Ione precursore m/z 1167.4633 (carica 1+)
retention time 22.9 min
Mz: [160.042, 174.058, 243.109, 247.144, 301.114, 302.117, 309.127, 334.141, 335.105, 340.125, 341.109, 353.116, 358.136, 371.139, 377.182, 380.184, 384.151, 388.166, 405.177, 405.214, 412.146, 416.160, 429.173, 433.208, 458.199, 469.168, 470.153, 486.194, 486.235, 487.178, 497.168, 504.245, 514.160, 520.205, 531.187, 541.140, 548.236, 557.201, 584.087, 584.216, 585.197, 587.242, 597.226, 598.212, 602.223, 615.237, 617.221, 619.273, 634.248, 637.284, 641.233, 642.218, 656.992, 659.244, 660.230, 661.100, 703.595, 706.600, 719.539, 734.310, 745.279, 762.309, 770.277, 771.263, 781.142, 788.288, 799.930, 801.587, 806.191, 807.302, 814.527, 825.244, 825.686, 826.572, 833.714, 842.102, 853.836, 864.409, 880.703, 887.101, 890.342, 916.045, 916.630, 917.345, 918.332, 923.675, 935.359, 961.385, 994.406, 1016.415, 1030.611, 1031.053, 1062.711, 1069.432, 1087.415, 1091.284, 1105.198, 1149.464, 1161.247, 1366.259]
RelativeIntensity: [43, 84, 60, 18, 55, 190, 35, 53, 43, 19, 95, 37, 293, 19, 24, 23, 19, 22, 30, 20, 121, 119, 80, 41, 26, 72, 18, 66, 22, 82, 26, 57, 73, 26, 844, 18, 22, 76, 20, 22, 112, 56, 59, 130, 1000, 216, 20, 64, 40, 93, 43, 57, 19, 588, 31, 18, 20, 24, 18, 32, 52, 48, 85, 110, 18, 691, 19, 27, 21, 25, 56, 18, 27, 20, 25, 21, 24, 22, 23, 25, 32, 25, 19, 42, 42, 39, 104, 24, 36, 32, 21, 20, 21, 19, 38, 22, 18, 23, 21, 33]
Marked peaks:
y3 +FVD 380.184
y6 +AGE 637.284
y9 +QND 994.406
b1 +[Acetyl]-M 174.058
b2 +Q 302.117
b3 +N 416.160
b4 +D 531.187
b5 +A 602.223
b6 +G 659.244
b7 +E 788.288
b8 +F 935.359
y5-H2O 548.236
y6-H2O 619.273
b5-H2O 584.216
b5-NH3 585.197
b6-H2O 641.233
b6-NH3 642.218
b7-H2O 770.277
b7-NH3 771.263
b8-H2O 917.345
b8-NH3 918.332
b9-H2O 1016.415
a3 388.166
internal QN 243.109
internal FV 247.144
internal NDA 301.114
internal GEF 334.141
internal QND 358.136
internal AGEF 405.177
internal QNDA 429.173
internal GEFV 433.208
Peptide call: [Acetyl]-MQNDAGEFVD
Conf.: 0.99
Mods: acetylation on the N-terminus
Molecular formula: C48H70N12O20S
Error: +0.9 ppm
Intensity explained: 66%
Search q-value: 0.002
From protein: Small ribosomal subunit protein eS21 (RPS21, P63220)
Position in protein: 1-10
Neutral mass: 1166.456 Da

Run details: Source organism: Homo sapiens. Sample details: strain: A375; material: melanoma cells; extract: MHC class I immunopeptides (mild acid elution); method: Orbitrap Astral, data dependent acquisition. No enzymatic digestion preceded the measurement of these peptides. Acquired with HCD fragmentation.